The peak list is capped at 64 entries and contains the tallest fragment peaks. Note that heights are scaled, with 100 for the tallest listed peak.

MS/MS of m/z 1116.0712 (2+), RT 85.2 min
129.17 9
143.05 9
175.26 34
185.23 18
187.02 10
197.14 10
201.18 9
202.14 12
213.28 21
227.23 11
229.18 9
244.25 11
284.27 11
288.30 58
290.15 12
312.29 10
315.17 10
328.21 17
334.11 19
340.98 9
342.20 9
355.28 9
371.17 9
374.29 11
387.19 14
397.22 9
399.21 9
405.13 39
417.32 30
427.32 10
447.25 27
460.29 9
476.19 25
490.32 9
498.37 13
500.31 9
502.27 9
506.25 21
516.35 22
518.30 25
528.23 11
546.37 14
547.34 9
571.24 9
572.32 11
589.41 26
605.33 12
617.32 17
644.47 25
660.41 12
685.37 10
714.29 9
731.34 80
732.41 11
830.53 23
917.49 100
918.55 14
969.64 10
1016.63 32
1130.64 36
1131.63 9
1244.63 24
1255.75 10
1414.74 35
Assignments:
y8	917.49
y6	731.34
y2	288.30
y10	1130.64
y13	1414.74
y1	175.26
y9	1016.63
y3	417.32
a5	589.41
y5	644.47
a4	518.30
y11	1244.63
y7	830.53
y4	516.35
b2	213.28
a2	185.23
b5	617.32
b3	328.21
b4	546.37
y8 isotope	918.55
y4-H2O	498.37
a6	660.41
y6 isotope	732.41
b4-H2O	528.23
b9-H2O	969.64
y3-H2O	399.21
y10 isotope	1131.63
Proposed peptide: VLDW[Dioxidation]AAEGLNNVSVSQVELR [good]
Elemental formula: C96H155N27O34
Calculated monoisotopic mass: 2230.1230 Da
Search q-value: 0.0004
Order taken from the database: V1-L2, A6-E7, G8-L9

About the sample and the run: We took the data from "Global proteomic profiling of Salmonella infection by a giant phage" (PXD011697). Taxonomy: Salmonella phage SPN3US. Conditions of this sample: material: cells; medium: M9CA medium with glucose. Digested with trypsin. Instrument of acquisition: Orbitrap Fusion Lumos. Low-resolution MS/MS; allow 0.5 m/z on fragment masses.